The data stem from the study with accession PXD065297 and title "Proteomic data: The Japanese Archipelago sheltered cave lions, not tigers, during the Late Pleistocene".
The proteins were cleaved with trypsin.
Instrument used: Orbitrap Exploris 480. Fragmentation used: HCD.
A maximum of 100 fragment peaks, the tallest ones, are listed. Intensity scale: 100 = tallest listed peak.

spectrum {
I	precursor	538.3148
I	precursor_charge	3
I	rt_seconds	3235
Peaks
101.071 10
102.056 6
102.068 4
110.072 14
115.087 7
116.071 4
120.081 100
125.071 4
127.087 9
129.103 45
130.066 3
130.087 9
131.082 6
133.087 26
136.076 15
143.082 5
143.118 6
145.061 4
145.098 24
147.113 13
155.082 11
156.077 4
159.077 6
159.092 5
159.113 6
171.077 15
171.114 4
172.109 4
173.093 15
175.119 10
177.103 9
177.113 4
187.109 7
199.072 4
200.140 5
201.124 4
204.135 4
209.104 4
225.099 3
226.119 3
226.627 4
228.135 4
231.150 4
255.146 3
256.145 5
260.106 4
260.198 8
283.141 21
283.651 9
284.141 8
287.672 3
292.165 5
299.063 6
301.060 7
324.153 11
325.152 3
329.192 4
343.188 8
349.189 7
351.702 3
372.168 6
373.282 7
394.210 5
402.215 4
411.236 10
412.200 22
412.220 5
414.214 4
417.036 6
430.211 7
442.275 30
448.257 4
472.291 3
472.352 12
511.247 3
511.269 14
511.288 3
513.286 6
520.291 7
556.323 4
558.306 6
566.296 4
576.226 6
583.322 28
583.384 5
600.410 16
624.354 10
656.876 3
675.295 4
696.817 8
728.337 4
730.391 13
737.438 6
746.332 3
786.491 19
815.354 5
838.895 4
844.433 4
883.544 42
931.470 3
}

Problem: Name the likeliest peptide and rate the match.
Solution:
  TAKPGQFPWQVLLK, 99%

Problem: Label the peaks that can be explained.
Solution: 147.113 = y1; 260.198 = y2; 373.282 = y3; 472.352 = y4; 600.410 = y5; 786.491 = y6; 883.544 = y7; 442.275 = y7^2; 656.876 = y11^2; 173.093 = b2; 228.135 = b5^2; 583.322 = b6; 292.165 = b6^2; 730.391 = b7; 129.103 = y1-H2O; 130.087 = y1-NH3; 583.384 = y5-NH3; 155.082 = b2-H2O; 566.296 = b6-NH3; 283.651 = b6-NH3^2; 145.098 = a2; 200.140 = int AK; 256.145 = int PW-CO; 283.141 = int PGQ; 284.141 = int PW; 411.236 = int KPGQ; 412.200 = int PWQ; 414.214 = int WQV; 430.211 = int PGQF; 511.269 = int PWQV; 624.354 = int PWQVL; 737.438 = int PWQVLL; 101.071 = immonium Q; 120.081 = immonium F; 159.092 = immonium W

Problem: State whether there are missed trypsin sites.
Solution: Zero missed sites.

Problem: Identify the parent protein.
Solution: Coagulation factor IX (F9, A0A8C9D337, Panthera leo), residues 230 to 243 (shared; other genes: 1).